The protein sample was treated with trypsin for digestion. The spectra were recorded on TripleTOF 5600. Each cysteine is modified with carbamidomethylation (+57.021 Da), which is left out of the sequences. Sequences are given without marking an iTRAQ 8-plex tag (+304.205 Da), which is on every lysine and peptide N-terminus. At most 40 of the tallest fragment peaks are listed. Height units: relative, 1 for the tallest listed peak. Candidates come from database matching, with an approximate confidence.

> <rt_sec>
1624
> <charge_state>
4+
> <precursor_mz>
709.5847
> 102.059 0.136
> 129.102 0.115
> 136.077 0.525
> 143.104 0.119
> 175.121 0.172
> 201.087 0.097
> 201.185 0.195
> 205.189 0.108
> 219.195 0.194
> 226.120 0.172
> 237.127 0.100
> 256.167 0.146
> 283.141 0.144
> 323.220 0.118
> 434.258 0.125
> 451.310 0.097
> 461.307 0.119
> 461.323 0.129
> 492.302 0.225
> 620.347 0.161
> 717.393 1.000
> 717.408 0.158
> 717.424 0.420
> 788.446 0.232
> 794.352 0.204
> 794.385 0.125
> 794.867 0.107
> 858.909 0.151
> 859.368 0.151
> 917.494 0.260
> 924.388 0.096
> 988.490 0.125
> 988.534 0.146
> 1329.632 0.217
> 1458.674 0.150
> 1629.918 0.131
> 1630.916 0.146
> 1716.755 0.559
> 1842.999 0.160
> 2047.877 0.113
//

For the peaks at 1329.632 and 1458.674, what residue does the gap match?
For a gap of 129.042, the match is glutamate (E), with residue mass 129.043.

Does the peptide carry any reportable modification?
No.

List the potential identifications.
EHSRQEEEEEEMAEAPQGLFR
Chance of being right: 0.99

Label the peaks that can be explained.
1716.755 b11
917.494 y8
788.446 y7
492.302 y4
1329.632 b8
794.352 b10^2
175.121 y1
620.347 y5
717.408 y6
1458.674 b9
988.534 y9
283.141 internal PQG
434.258 b1
2047.877 b14
924.388 b12^2

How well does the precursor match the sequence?
Against the calculated m/z of 709.5844, the error is +0.5 ppm.

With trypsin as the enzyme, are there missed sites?
1, on the C-terminal side of R4.

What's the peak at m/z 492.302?
At m/z 492.302: y4, corresponding to the last 4 residues (GLFR), charge 1+.

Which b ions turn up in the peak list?
b1, b8, b9, b10, b11, b12 and b14.